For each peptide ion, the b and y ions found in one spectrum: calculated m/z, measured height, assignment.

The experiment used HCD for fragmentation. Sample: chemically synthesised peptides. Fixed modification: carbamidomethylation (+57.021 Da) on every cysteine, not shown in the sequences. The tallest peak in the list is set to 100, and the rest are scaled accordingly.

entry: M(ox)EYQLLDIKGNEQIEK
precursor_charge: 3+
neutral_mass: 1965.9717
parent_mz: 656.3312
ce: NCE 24
peakList:
- {mz: 147.113, intensity: 9, annotation: "y1"}
- {mz: 259.153, intensity: 1, annotation: "y4 2+"}
- {mz: 276.155, intensity: 9, annotation: "y2"}
- {mz: 277.085, intensity: 47, annotation: "b2"}
- {mz: 389.239, intensity: 3, annotation: "y3"}
- {mz: 409.206, intensity: 1, annotation: "y7 2+"}
- {mz: 440.149, intensity: 28, annotation: "b3"}
- {mz: 473.254, intensity: 23, annotation: "y8 2+"}
- {mz: 517.298, intensity: 4, annotation: "y4"}
- {mz: 529.796, intensity: 100, annotation: "y9 2+"}
- {mz: 568.207, intensity: 10, annotation: "b4"}
- {mz: 575.794, intensity: 1, annotation: "b9 2+"}
- {mz: 587.309, intensity: 42, annotation: "y10 2+"}
- {mz: 604.305, intensity: 1, annotation: "b10 2+"}
- {mz: 643.851, intensity: 53, annotation: "y11 2+"}
- {mz: 646.341, intensity: 2, annotation: "y5"}
- {mz: 661.326, intensity: 1, annotation: "b11 2+"}
- {mz: 681.291, intensity: 11, annotation: "b5"}
- {mz: 700.393, intensity: 48, annotation: "y12 2+"}
- {mz: 725.848, intensity: 1, annotation: "b12 2+"}
- {mz: 760.384, intensity: 2, annotation: "y6"}
- {mz: 764.422, intensity: 37, annotation: "y13 2+"}
- {mz: 789.877, intensity: 2, annotation: "b13 2+"}
- {mz: 794.375, intensity: 5, annotation: "b6"}
- {mz: 817.405, intensity: 23, annotation: "y7"}
- {mz: 845.954, intensity: 82, annotation: "y14 2+"}
- {mz: 909.402, intensity: 9, annotation: "b7"}
- {mz: 910.475, intensity: 14, annotation: "y15 2+"}
- {mz: 945.500, intensity: 6, annotation: "y8"}
- {mz: 1022.486, intensity: 3, annotation: "b8"}
- {mz: 1058.584, intensity: 2, annotation: "y9"}
- {mz: 1173.611, intensity: 2, annotation: "y10"}
- {mz: 1286.695, intensity: 1, annotation: "y11"}
- {mz: 1399.779, intensity: 1, annotation: "y12"}

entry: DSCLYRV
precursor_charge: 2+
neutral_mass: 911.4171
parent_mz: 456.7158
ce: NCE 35
peakList:
- {mz: 118.086, intensity: 5, annotation: "y1"}
- {mz: 203.066, intensity: 14, annotation: "b2"}
- {mz: 274.187, intensity: 20, annotation: "y2"}
- {mz: 355.686, intensity: 8, annotation: "y5 2+"}
- {mz: 363.097, intensity: 11, annotation: "b3"}
- {mz: 437.251, intensity: 100, annotation: "y3"}
- {mz: 550.335, intensity: 99, annotation: "y4"}
- {mz: 710.365, intensity: 63, annotation: "y5"}
- {mz: 797.397, intensity: 3, annotation: "y6"}

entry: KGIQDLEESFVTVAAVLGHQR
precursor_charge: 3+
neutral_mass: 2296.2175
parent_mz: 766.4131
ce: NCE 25
peakList:
- {mz: 175.119, intensity: 17, annotation: "y1"}
- {mz: 303.178, intensity: 19, annotation: "y2"}
- {mz: 355.209, intensity: 20, annotation: "y6 2+"}
- {mz: 426.246, intensity: 20, annotation: "y8 2+"}
- {mz: 440.236, intensity: 19, annotation: "y3"}
- {mz: 475.780, intensity: 18, annotation: "y9 2+"}
- {mz: 497.258, intensity: 100, annotation: "y4"}
- {mz: 526.304, intensity: 19, annotation: "y10 2+"}
- {mz: 574.285, intensity: 16, annotation: "b10 2+"}
- {mz: 610.342, intensity: 55, annotation: "y5"}
- {mz: 674.343, intensity: 54, annotation: "b12 2+"}
- {mz: 709.410, intensity: 58, annotation: "y6"}
- {mz: 723.877, intensity: 21, annotation: "b13 2+"}
- {mz: 757.410, intensity: 45, annotation: "y14 2+"}
- {mz: 759.396, intensity: 67, annotation: "b14 2+"}
- {mz: 780.448, intensity: 95, annotation: "y7"}
- {mz: 784.420, intensity: 20, annotation: "b7"}
- {mz: 794.914, intensity: 56, annotation: "b15 2+"}
- {mz: 844.449, intensity: 53, annotation: "b16 2+"}
- {mz: 851.485, intensity: 77, annotation: "y8"}
- {mz: 929.501, intensity: 26, annotation: "b18 2+"}
- {mz: 950.553, intensity: 22, annotation: "y9"}
- {mz: 1051.601, intensity: 26, annotation: "y10"}
- {mz: 1147.563, intensity: 29, annotation: "b10"}

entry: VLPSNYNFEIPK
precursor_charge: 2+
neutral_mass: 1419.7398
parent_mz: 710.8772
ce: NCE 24
peakList:
- {mz: 147.113, intensity: 1, annotation: "y1"}
- {mz: 213.160, intensity: 6, annotation: "b2"}
- {mz: 244.166, intensity: 10, annotation: "y2"}
- {mz: 310.213, intensity: 1, annotation: "b3"}
- {mz: 357.250, intensity: 1, annotation: "y3"}
- {mz: 397.245, intensity: 1, annotation: "b4"}
- {mz: 486.292, intensity: 1, annotation: "y4"}
- {mz: 512.759, intensity: 1, annotation: "y8 2+"}
- {mz: 556.275, intensity: 1, annotation: "y9 2+"}
- {mz: 604.801, intensity: 100, annotation: "y10 2+"}
- {mz: 633.361, intensity: 1, annotation: "y5"}
- {mz: 661.343, intensity: 3, annotation: "y11 2+"}
- {mz: 674.351, intensity: 1, annotation: "b6"}
- {mz: 747.404, intensity: 1, annotation: "y6"}
- {mz: 910.467, intensity: 2, annotation: "y7"}
- {mz: 935.462, intensity: 1, annotation: "b8"}
- {mz: 1024.510, intensity: 3, annotation: "y8"}
- {mz: 1064.505, intensity: 1, annotation: "b9"}
- {mz: 1111.542, intensity: 3, annotation: "y9"}
- {mz: 1177.589, intensity: 1, annotation: "b10"}
- {mz: 1208.595, intensity: 13, annotation: "y10"}
- {mz: 1321.679, intensity: 1, annotation: "y11"}

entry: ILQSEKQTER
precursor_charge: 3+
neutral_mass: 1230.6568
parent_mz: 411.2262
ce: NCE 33
peakList:
- {mz: 175.119, intensity: 39, annotation: "y1"}
- {mz: 227.175, intensity: 10, annotation: "b2"}
- {mz: 304.162, intensity: 11, annotation: "y2"}
- {mz: 331.185, intensity: 15, annotation: "y5 2+"}
- {mz: 355.234, intensity: 1, annotation: "b3"}
- {mz: 395.706, intensity: 5, annotation: "y6 2+"}
- {mz: 405.209, intensity: 51, annotation: "y3"}
- {mz: 439.222, intensity: 29, annotation: "y7 2+"}
- {mz: 503.252, intensity: 20, annotation: "y8 2+"}
- {mz: 533.268, intensity: 77, annotation: "y4"}
- {mz: 559.794, intensity: 42, annotation: "y9 2+"}
- {mz: 661.363, intensity: 53, annotation: "y5"}
- {mz: 790.405, intensity: 33, annotation: "y6"}
- {mz: 877.437, intensity: 100, annotation: "y7"}
- {mz: 1005.496, intensity: 6, annotation: "y8"}

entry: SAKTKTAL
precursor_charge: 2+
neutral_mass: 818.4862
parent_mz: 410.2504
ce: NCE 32
peakList:
- {mz: 132.102, intensity: 75, annotation: "y1"}
- {mz: 159.076, intensity: 54, annotation: "b2"}
- {mz: 203.139, intensity: 29, annotation: "y2"}
- {mz: 304.187, intensity: 21, annotation: "y3"}
- {mz: 331.216, intensity: 44, annotation: "y6 2+"}
- {mz: 388.219, intensity: 24, annotation: "b4"}
- {mz: 533.329, intensity: 100, annotation: "y5"}
- {mz: 661.424, intensity: 58, annotation: "y6"}

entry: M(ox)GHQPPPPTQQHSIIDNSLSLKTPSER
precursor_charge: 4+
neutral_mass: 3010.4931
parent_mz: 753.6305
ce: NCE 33
peakList:
- {mz: 175.119, intensity: 22, annotation: "y1"}
- {mz: 244.627, intensity: 3, annotation: "y4 2+"}
- {mz: 284.121, intensity: 5, annotation: "b5 2+"}
- {mz: 295.151, intensity: 11, annotation: "y5 2+"}
- {mz: 332.647, intensity: 20, annotation: "b6 2+"}
- {mz: 342.123, intensity: 56, annotation: "b3"}
- {mz: 359.198, intensity: 6, annotation: "y6 2+"}
- {mz: 381.174, intensity: 6, annotation: "b7 2+"}
- {mz: 459.256, intensity: 10, annotation: "y8 2+"}
- {mz: 470.182, intensity: 100, annotation: "b4"}
- {mz: 480.224, intensity: 4, annotation: "b9 2+"}
- {mz: 488.246, intensity: 56, annotation: "y4"}
- {mz: 515.798, intensity: 7, annotation: "y9 2+"}
- {mz: 544.253, intensity: 4, annotation: "b10 2+"}
- {mz: 567.234, intensity: 11, annotation: "b5"}
- {mz: 589.294, intensity: 63, annotation: "y5"}
- {mz: 599.655, intensity: 6, annotation: "y16 3+"}
- {mz: 616.336, intensity: 10, annotation: "y11 2+"}
- {mz: 664.287, intensity: 6, annotation: "b6"}
- {mz: 673.849, intensity: 3, annotation: "y12 2+"}
- {mz: 676.812, intensity: 5, annotation: "b12 2+"}
- {mz: 717.389, intensity: 56, annotation: "y6"}
- {mz: 720.328, intensity: 7, annotation: "b13 2+"}
- {mz: 730.391, intensity: 10, annotation: "y13 2+"}
- {mz: 751.061, intensity: 8, annotation: "y20 3+"}
- {mz: 761.340, intensity: 4, annotation: "b7"}
- {mz: 776.870, intensity: 4, annotation: "b14 2+"}
- {mz: 783.412, intensity: 36, annotation: "y21 3+"}
- {mz: 786.933, intensity: 5, annotation: "y14 2+"}
- {mz: 808.409, intensity: 6, annotation: "b22 3+"}
- {mz: 815.763, intensity: 37, annotation: "y22 3+"}
- {mz: 830.449, intensity: 45, annotation: "y15 2+"}
- {mz: 830.473, intensity: 45, annotation: "y7"}
- {mz: 833.412, intensity: 8, annotation: "b15 2+"}
- {mz: 848.114, intensity: 65, annotation: "y23 3+"}
- {mz: 874.443, intensity: 5, annotation: "b24 3+"}
- {mz: 890.925, intensity: 7, annotation: "b16 2+"}
- {mz: 898.979, intensity: 17, annotation: "y16 2+"}
- {mz: 917.505, intensity: 50, annotation: "y8"}
- {mz: 947.947, intensity: 5, annotation: "b17 2+"}
- {mz: 963.008, intensity: 5, annotation: "y17 2+"}
- {mz: 991.463, intensity: 12, annotation: "b18 2+"}
- {mz: 1030.589, intensity: 8, annotation: "y9"}
- {mz: 1117.621, intensity: 6, annotation: "y10"}
- {mz: 1174.614, intensity: 20, annotation: "y21 2+"}
- {mz: 1223.140, intensity: 8, annotation: "y22 2+"}
- {mz: 1231.664, intensity: 7, annotation: "y11"}
- {mz: 1346.691, intensity: 7, annotation: "y12"}
- {mz: 1459.775, intensity: 5, annotation: "y13"}

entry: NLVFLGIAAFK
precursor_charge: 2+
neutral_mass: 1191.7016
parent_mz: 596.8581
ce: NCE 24
peakList:
- {mz: 147.113, intensity: 5, annotation: "y1"}
- {mz: 228.134, intensity: 57, annotation: "b2"}
- {mz: 294.181, intensity: 8, annotation: "y2"}
- {mz: 327.203, intensity: 57, annotation: "b3"}
- {mz: 436.255, intensity: 7, annotation: "y4"}
- {mz: 474.271, intensity: 14, annotation: "b4"}
- {mz: 606.361, intensity: 44, annotation: "y6"}
- {mz: 719.445, intensity: 31, annotation: "y7"}
- {mz: 866.513, intensity: 100, annotation: "y8"}
- {mz: 965.582, intensity: 78, annotation: "y9"}

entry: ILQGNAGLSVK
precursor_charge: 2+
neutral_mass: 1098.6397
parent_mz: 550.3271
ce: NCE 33
peakList:
- {mz: 147.113, intensity: 36, annotation: "y1"}
- {mz: 227.175, intensity: 47, annotation: "b2"}
- {mz: 246.181, intensity: 13, annotation: "y2"}
- {mz: 333.213, intensity: 41, annotation: "y3"}
- {mz: 355.234, intensity: 10, annotation: "b3"}
- {mz: 412.255, intensity: 1, annotation: "b4"}
- {mz: 437.243, intensity: 13, annotation: "y9 2+"}
- {mz: 446.297, intensity: 9, annotation: "y4"}
- {mz: 493.785, intensity: 9, annotation: "y10 2+"}
- {mz: 503.319, intensity: 37, annotation: "y5"}
- {mz: 526.298, intensity: 2, annotation: "b5"}
- {mz: 574.356, intensity: 19, annotation: "y6"}
- {mz: 654.357, intensity: 2, annotation: "b7"}
- {mz: 688.399, intensity: 14, annotation: "y7"}
- {mz: 745.420, intensity: 100, annotation: "y8"}
- {mz: 873.479, intensity: 69, annotation: "y9"}
- {mz: 986.563, intensity: 17, annotation: "y10"}

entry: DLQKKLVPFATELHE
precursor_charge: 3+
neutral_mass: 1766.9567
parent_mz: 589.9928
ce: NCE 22
peakList:
- {mz: 148.060, intensity: 43, annotation: "y1"}
- {mz: 229.118, intensity: 7, annotation: "b2"}
- {mz: 243.140, intensity: 12, annotation: "b4 2+"}
- {mz: 285.119, intensity: 6, annotation: "y2"}
- {mz: 357.177, intensity: 5, annotation: "b3"}
- {mz: 398.203, intensity: 5, annotation: "y3"}
- {mz: 413.263, intensity: 23, annotation: "b7 2+"}
- {mz: 461.790, intensity: 5, annotation: "b8 2+"}
- {mz: 472.230, intensity: 100, annotation: "y8 2+"}
- {mz: 485.272, intensity: 4, annotation: "b4"}
- {mz: 535.324, intensity: 9, annotation: "b9 2+"}
- {mz: 570.842, intensity: 6, annotation: "b10 2+"}
- {mz: 578.306, intensity: 5, annotation: "y10 2+"}
- {mz: 628.294, intensity: 8, annotation: "y5"}
- {mz: 642.353, intensity: 4, annotation: "y11 2+"}
- {mz: 685.888, intensity: 8, annotation: "b12 2+"}
- {mz: 699.331, intensity: 14, annotation: "y6"}
- {mz: 742.430, intensity: 7, annotation: "b13 2+"}
- {mz: 770.430, intensity: 7, annotation: "y13 2+"}
- {mz: 825.519, intensity: 37, annotation: "b7"}
- {mz: 846.399, intensity: 7, annotation: "y7"}
- {mz: 943.452, intensity: 23, annotation: "y8"}

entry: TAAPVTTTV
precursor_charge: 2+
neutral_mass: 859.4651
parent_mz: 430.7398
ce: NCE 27
peakList:
- {mz: 118.086, intensity: 88, annotation: "y1"}
- {mz: 173.092, intensity: 71, annotation: "b2"}
- {mz: 219.134, intensity: 100, annotation: "y2"}
- {mz: 244.129, intensity: 24, annotation: "b3"}
- {mz: 341.182, intensity: 10, annotation: "b4"}
- {mz: 421.229, intensity: 4, annotation: "y4"}
- {mz: 440.250, intensity: 19, annotation: "b5"}
- {mz: 541.298, intensity: 13, annotation: "b6"}
- {mz: 617.350, intensity: 11, annotation: "y6"}
- {mz: 688.388, intensity: 7, annotation: "y7"}

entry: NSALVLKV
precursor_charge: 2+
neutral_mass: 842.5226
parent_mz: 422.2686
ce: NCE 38
peakList:
- {mz: 118.086, intensity: 23, annotation: "y1"}
- {mz: 202.082, intensity: 45, annotation: "b2"}
- {mz: 246.181, intensity: 100, annotation: "y2"}
- {mz: 273.119, intensity: 29, annotation: "b3"}
- {mz: 359.265, intensity: 47, annotation: "y3"}
- {mz: 386.203, intensity: 5, annotation: "b4"}
- {mz: 458.334, intensity: 18, annotation: "y4"}
- {mz: 571.418, intensity: 14, annotation: "y5"}

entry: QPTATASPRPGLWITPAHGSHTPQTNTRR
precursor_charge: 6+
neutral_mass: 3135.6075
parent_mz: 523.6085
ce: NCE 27
peakList:
- {mz: 175.119, intensity: 4, annotation: "y1"}
- {mz: 226.119, intensity: 2, annotation: "b2"}
- {mz: 291.495, intensity: 2, annotation: "y7 3+"}
- {mz: 325.177, intensity: 2, annotation: "y8 3+"}
- {mz: 327.166, intensity: 1, annotation: "b3"}
- {mz: 370.864, intensity: 1, annotation: "y9 3+"}
- {mz: 436.738, intensity: 7, annotation: "y7 2+"}
- {mz: 464.568, intensity: 19, annotation: "y12 3+"}
- {mz: 487.262, intensity: 5, annotation: "y8 2+"}
- {mz: 488.247, intensity: 8, annotation: "y13 3+"}
- {mz: 499.251, intensity: 1, annotation: "b5"}
- {mz: 520.598, intensity: 100, annotation: "y14 3+"}
- {mz: 554.280, intensity: 47, annotation: "y15 3+"}
- {mz: 570.288, intensity: 2, annotation: "b6"}
- {mz: 589.320, intensity: 5, annotation: "b12 2+"}
- {mz: 591.975, intensity: 7, annotation: "y16 3+"}
- {mz: 599.308, intensity: 3, annotation: "y10 2+"}
- {mz: 627.819, intensity: 11, annotation: "y11 2+"}
- {mz: 654.001, intensity: 2, annotation: "y17 3+"}
- {mz: 676.353, intensity: 2, annotation: "b20 3+"}
- {mz: 682.359, intensity: 10, annotation: "b13 2+"}
- {mz: 696.348, intensity: 5, annotation: "y12 2+"}
- {mz: 731.867, intensity: 2, annotation: "y13 2+"}
- {mz: 780.393, intensity: 10, annotation: "y14 2+"}

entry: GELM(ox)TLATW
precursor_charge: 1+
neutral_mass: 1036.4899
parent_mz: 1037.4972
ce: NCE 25
peakList:
- {mz: 187.071, intensity: 1, annotation: "b2"}
- {mz: 205.097, intensity: 2, annotation: "y1"}
- {mz: 300.155, intensity: 10, annotation: "b3"}
- {mz: 306.145, intensity: 10, annotation: "y2"}
- {mz: 377.182, intensity: 3, annotation: "y3"}
- {mz: 447.191, intensity: 28, annotation: "b4"}
- {mz: 490.266, intensity: 4, annotation: "y4"}
- {mz: 548.238, intensity: 47, annotation: "b5"}
- {mz: 591.314, intensity: 12, annotation: "y5"}
- {mz: 661.323, intensity: 88, annotation: "b6"}
- {mz: 732.360, intensity: 100, annotation: "b7"}
- {mz: 738.349, intensity: 8, annotation: "y6"}
- {mz: 833.407, intensity: 79, annotation: "b8"}
- {mz: 851.433, intensity: 9, annotation: "y7"}